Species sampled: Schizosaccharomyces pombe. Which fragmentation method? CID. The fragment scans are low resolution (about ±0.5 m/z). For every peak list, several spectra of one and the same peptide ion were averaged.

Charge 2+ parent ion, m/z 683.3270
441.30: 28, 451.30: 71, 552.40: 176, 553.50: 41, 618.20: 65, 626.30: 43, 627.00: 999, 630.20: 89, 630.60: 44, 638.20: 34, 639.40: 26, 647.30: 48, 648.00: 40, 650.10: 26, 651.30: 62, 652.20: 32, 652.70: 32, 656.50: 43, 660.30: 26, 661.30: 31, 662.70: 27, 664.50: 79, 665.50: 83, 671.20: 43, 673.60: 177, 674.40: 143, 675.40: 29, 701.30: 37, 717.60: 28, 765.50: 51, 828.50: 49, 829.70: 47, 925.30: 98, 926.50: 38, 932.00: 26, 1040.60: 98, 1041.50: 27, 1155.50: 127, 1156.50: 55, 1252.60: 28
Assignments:
  451.30 y3 +YLR
  552.40 y4 +T
  651.30 y5 +V
  765.50 y6 +N
  925.30 y7 +C[+57.0215]
  1040.60 y8 +D
  1155.50 y9 +D
  1252.60 y10 +P
  627.00 y10²⁺
  441.30 b4
  553.50 y4+i
  652.20 y5+i
  1041.50 y8+i
  1156.50 y9+i
Match: IPDDC[+57.0215]NVTYLR (confident)
Modified residues: carbamidomethylation on C5
Calculated mass: 1364.6395 Da
Bond coverage: 8 of 10